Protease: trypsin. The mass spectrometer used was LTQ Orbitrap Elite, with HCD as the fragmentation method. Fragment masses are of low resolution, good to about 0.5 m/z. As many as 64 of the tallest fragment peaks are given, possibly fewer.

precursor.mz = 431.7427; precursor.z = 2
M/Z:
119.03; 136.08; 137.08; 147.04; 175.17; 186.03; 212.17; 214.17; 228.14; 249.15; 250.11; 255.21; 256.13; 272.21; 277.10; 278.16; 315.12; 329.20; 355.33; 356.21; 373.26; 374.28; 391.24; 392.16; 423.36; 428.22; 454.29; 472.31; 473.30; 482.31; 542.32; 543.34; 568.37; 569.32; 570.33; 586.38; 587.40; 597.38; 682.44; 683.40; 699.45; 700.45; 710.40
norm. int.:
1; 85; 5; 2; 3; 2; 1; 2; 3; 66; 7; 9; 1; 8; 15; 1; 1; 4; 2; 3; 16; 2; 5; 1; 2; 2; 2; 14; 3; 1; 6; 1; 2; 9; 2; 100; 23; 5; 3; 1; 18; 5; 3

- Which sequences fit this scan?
  YLNVTPR
Conf.: near certain
Next best: -

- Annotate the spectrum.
  y1 (175.17), a2 (249.15), y2-NH3 (255.21), y2 (272.21), b2 (277.10), y3-H2O (355.33), y3-NH3 (356.21), y3 or b3-H2O (373.26), b3 (391.24), b3 M+1 (392.16), y4-H2O (454.29), y4 (472.31), y5-H2O (568.37), y5-NH3 (569.32), y5-NH3 M+1 (570.33), y5 (586.38), y5 M+1 (587.40), y6-NH3 (682.44), y6-NH3 M+1 (683.40), y6 (699.45), y6 M+1 (700.45)

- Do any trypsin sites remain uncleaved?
  No missed cleavages.

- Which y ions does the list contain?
  y1, y2, y4, y5 and y6.

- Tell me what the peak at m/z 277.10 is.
  m/z 277.10 is assigned as b2, that is, the first 2 residues (YL), charge 1+.